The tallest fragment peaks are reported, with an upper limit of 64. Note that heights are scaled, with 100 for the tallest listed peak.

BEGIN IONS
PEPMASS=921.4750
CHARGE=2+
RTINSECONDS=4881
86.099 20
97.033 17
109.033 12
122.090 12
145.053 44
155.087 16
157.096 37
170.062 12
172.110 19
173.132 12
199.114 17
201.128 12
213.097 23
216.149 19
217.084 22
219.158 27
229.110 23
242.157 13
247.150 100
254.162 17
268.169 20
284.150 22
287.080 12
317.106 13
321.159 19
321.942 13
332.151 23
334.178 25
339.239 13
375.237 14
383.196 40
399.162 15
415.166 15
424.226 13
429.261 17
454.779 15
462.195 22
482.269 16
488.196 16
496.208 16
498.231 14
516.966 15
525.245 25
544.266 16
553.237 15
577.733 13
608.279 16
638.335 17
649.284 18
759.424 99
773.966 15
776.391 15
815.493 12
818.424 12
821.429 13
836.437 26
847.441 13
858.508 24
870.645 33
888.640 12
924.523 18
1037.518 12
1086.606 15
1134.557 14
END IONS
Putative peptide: VFIFNSPSNPTGAAYTR
Confidence: 90%
PTMs: none; Theoretical neutral mass: 1840.9108 Da; Share of listed intensity explained: 15%; Backbone bonds with an ion: 5 of 16; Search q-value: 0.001
Identified fragments:
* 86.099 = immonium L/I
* 247.150 = b2
* 638.335 = y6
* 818.424 = y8-H2O
* 836.437 = y8
* 1037.518 = y10
* 1134.557 = y11

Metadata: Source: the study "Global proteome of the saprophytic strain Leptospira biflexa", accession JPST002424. Digest: trypsin. The spectra were recorded on Q Exactive.